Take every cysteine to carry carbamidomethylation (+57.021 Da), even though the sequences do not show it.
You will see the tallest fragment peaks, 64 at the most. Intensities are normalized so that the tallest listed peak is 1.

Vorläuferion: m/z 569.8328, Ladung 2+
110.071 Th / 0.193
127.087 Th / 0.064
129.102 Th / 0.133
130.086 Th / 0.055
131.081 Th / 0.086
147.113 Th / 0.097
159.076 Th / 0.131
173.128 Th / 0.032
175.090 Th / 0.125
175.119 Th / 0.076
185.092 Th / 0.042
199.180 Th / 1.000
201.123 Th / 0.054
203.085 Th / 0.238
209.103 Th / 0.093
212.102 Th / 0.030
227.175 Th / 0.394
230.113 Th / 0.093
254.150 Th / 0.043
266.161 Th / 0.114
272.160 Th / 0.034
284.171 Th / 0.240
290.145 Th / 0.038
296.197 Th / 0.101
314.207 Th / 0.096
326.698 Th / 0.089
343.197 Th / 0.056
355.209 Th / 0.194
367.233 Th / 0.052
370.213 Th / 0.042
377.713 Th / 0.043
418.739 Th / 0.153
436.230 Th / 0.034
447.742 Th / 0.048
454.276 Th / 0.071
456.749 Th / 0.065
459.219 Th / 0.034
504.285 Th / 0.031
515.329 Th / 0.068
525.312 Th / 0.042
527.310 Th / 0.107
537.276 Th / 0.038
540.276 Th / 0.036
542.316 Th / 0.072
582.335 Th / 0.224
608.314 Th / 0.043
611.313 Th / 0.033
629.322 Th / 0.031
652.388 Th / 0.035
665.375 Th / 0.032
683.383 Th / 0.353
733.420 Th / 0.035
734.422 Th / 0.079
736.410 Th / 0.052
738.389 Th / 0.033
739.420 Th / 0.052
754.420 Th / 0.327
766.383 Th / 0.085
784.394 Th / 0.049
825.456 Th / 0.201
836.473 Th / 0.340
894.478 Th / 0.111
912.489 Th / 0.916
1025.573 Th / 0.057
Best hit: LLSAATGAVAHK, probability 0.99
Modified residues: none
Chemical formula: C50H87N15O15
Calculated mass: 1137.6506 Da
Mass error: +0.4 ppm
Share of listed intensity explained: 74%
Bonds covered: 11 of 11
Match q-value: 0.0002
Measured neutral mass: 1137.651 Da
Order not fixed by the main ion series: none
Annotation:
mz,ion
199.180,a2+
912.489,y10+
227.175,b2+
683.383,y7+
754.420,y8+
284.171,y2+
582.335,y6+
825.456,y9+
355.209,y3+
110.071,immonium H
129.102,y1-H2O+
159.076,internal SA
266.161,y2-H2O+
894.478,y10-H2O+
296.197,b3-H2O+
147.113,y1+
314.207,b3+
209.103,internal AH
230.113,internal SAA
131.081,internal SA-CO
454.276,y4+
456.749,y10++
1025.573,y11+
343.197,internal LSAA
130.086,y1-NH3+
201.123,internal LS
736.410,y8-H2O+
367.233,b4-H2O+
447.742,y10-H2O++
377.713,y8++
254.150,internal LSA-H2O
525.312,y5+
272.160,internal LSA
173.128,internal LS-CO
665.375,y7-H2O+
504.285,y11-H2O++
212.102,internal SAA-H2O

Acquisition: The proteins had been digested by trypsin. Measured on Q Exactive HF-X.